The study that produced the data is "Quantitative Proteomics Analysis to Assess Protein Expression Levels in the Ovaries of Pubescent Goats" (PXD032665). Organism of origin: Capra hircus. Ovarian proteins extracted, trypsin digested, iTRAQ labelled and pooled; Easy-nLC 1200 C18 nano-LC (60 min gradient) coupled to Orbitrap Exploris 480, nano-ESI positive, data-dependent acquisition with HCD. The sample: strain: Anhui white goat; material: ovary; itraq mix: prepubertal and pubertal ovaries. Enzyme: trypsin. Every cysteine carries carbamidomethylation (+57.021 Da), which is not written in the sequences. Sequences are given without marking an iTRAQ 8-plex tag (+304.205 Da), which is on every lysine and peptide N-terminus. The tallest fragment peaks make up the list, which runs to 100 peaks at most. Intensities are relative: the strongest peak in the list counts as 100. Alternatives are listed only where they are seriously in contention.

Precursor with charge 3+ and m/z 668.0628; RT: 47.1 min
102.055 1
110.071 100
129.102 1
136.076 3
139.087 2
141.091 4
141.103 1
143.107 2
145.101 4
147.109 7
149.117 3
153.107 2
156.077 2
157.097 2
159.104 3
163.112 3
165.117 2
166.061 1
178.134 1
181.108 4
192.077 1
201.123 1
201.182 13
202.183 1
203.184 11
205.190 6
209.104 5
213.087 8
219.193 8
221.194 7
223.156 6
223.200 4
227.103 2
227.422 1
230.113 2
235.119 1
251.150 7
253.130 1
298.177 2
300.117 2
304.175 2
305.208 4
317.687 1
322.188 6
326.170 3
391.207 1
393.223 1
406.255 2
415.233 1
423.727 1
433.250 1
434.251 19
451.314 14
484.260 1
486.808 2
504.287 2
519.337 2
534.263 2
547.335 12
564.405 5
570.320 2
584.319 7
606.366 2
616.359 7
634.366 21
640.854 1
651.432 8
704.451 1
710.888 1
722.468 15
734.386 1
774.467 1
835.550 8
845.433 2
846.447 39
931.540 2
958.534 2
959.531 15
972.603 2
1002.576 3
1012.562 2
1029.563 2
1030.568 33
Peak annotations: y1 = 451.314, y2 = 564.405, y3 = 651.432, y4 = 722.468, y5 = 835.550, y6 = 972.603, y6++ = 486.808, b1 = 434.251, b2 = 547.335, b3 = 634.366, b5 = 846.447, b6 = 959.531, b7 = 1030.568, b8++ = 584.319, b9++ = 640.854, y4-H2O = 704.451, b3-H2O = 616.359, b7-H2O = 1012.562, b11-H2O++ = 710.888, a1 = 406.255, a2 = 519.337, a3 = 606.366, a6 = 931.540, a7 = 1002.576, int AH-CO = 181.108, int LS = 201.123, int AH = 209.104, int PD = 213.087, int HL-CO = 223.156, int HL = 251.150, int LSP = 298.177, int SPD = 300.117, int IAH = 322.188, int PDI = 326.170, int AHLA = 393.223, int PDIAH = 534.263, immonium E = 102.055, immonium H = 110.071, intact tag = 305.208
Call: ELSPDIAHLASLK
Chance of being right: 99%
Also possible: none
Share of listed intensity explained: 75%; Cleavages seen: 11 of 12; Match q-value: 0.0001; Observed mass: 2001.167 Da; Order taken from the database: P4-D5